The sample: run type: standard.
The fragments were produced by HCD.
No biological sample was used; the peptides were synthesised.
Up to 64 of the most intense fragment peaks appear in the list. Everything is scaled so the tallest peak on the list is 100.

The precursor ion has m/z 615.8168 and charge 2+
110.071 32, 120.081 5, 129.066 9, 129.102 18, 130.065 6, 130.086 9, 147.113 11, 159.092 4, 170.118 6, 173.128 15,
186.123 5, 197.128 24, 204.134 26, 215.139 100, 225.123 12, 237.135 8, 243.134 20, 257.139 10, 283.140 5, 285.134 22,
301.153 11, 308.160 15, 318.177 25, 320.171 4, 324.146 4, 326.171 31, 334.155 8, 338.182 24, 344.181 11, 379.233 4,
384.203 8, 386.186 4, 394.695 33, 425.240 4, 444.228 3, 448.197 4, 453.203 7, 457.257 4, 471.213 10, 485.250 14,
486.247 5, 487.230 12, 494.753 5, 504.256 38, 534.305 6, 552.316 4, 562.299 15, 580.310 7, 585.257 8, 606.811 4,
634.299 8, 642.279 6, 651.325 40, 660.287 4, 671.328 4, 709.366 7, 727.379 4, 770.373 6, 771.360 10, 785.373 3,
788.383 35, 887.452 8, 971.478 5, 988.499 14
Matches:
1. EITVHFWNGK, probability 0.99
PTMs: none | Calculated monoisotopic mass: 1229.6193 Da | Precursor error: -0.2 ppm | Share of listed intensity explained: 81% | Neutral mass: 1229.619 Da | Stretches of unproven order: E1-I2
Peak annotations:
y1	147.113
y2	204.134
y3	318.177
y4	504.256
y5	651.325
y6	788.383
y6^2+	394.695
y7	887.452
y7^2+	444.228
y8	988.499
y8^2+	494.753
b2	243.134
b3	344.181
b5	580.310
b6	727.379
y1-H2O	129.102
y1-NH3	130.086
y2-H2O	186.123
y3-NH3	301.153
y4-H2O	486.247
y4-NH3	487.230
y5-NH3	634.299
y6-NH3	771.360
y6-NH3^2+	386.186
y8-NH3	971.478
b2-H2O	225.123
b4-H2O	425.240
b5-H2O	562.299
b6-H2O	709.366
a2	215.139
a5	552.316
p-H2O^2+	606.811
internal VH	237.135
internal HF-CO	257.139
internal HF	285.134
internal TVH-H2O	320.171
internal FW	334.155
internal TVH	338.182
internal VHF	384.203
internal FWN	448.197
internal HFW	471.213
internal TVHF	485.250
internal HFWN	585.257
Imm-H	110.071
Imm-F	120.081
Imm-W	159.092